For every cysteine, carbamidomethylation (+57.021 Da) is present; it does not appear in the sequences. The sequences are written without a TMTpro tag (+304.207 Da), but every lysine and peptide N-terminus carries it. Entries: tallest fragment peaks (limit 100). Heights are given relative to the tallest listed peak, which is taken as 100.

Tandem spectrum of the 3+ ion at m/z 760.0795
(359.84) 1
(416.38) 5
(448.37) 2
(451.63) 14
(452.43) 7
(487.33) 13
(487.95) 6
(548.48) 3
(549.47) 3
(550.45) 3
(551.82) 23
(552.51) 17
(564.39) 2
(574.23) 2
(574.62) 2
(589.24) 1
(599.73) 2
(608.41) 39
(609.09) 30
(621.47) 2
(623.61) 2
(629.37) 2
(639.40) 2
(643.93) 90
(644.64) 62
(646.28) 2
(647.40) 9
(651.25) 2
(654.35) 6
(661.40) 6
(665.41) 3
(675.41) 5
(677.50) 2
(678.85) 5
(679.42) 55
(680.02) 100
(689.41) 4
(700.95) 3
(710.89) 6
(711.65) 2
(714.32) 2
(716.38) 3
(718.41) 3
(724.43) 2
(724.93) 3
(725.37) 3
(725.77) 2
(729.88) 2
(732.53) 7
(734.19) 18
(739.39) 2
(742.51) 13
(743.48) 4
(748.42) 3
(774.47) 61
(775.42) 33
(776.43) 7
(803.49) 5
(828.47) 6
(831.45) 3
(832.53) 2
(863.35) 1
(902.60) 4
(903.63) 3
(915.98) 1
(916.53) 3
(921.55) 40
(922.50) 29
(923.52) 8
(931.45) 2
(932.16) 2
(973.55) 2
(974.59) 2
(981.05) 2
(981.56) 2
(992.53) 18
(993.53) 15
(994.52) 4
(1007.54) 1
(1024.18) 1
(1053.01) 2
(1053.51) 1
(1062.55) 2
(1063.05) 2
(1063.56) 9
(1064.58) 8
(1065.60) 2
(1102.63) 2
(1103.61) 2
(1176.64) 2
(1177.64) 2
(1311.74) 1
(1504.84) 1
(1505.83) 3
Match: AAAEALAAEIAAFPQTCLR - 99%
Molecular formula: C94[13C]7H165N25[15N]2O30S; Theoretical neutral mass: 2277.2112 Da; Error: +2.4 ppm; Explained intensity: 50%; Cleavages seen: 11 of 18; Protein's organism: Streptomyces formicae; Observed mass: 2277.217 Da; Residues whose order the peaks leave open: A1-E4, P14-T16, C17-R19
Peak identities: [(448.37, "y3"), (487.33, "b8^2+"), (551.82, "b9^2+"), (608.41, "b10^2+"), (643.93, "b11^2+"), (647.40, "b4"), (679.42, "b12^2+"), (718.41, "b5"), (724.43, "y13^2+"), (774.47, "y6"), (775.42, "y6 13C"), (803.49, "a6"), (831.45, "b6"), (832.53, "b6 13C"), (902.60, "b7"), (903.63, "b7 13C"), (921.55, "y7"), (922.50, "y7 13C"), (973.55, "b8"), (974.59, "b8 13C"), (992.53, "y8"), (1063.56, "y9"), (1102.63, "b9"), (1103.61, "b9 13C"), (1176.64, "y10"), (1504.84, "b13")]

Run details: The sample was prepared from Streptomyces formicae. Sample conditions: material: whole-cell biomass; medium: SFM agar; time: 5 days growth. Digestion was done with trypsin. The spectra come from Orbitrap Eclipse, and fragmentation was by CID. Low-resolution MS/MS; allow 0.5 m/z on fragment masses.